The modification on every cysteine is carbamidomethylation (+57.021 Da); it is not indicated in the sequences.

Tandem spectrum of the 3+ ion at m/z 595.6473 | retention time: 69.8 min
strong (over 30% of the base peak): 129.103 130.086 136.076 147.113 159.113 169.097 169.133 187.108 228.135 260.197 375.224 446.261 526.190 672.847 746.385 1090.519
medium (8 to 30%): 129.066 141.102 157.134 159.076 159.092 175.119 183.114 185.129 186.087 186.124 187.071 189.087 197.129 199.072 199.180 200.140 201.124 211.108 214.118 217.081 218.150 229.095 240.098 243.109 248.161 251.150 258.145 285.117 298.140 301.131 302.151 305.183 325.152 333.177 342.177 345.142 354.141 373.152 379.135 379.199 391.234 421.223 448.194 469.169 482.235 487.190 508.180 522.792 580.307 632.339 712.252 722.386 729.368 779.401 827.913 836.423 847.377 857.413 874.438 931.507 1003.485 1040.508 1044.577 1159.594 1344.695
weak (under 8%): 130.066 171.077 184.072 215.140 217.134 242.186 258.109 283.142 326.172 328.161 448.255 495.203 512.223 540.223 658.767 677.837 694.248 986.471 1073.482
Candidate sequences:
  INNVGQDINNRLESAK | 99%
Share of listed intensity explained: 29%; Bond coverage: 10 of 15; Source protein: Slit-like 3 protein (CELE_Y53H1B.2, G5EDV7); Residues: 180-195; Observed mass: 1783.920 Da; Order not shown by the fragments: G5-Q6, N9-E13
Peak identities:
129.103  y1-H2O
130.086  y1-NH3
147.113  y1
200.140  a2
201.124  y2-NH3
211.108  b2-NH3
218.150  y2
228.135  b2
305.183  y3
325.152  b3-NH3
328.161  internal NNV
342.177  b3
522.792  y9^2+
580.307  y10^2+
672.847  y12^2+
722.386  y13^2+
779.401  y14^2+
827.913  y15-NH3^2+
836.423  y15^2+
931.507  y8
1044.577  y9
1159.594  y10
1344.695  y12

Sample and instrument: Organisms in this study: Caenorhabditis elegans and Homo sapiens. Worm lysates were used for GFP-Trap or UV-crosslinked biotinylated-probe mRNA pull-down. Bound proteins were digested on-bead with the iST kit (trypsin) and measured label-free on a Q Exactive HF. The peptides result from digestion with trypsin. Instrument and fragmentation method: Q Exactive HF, HCD.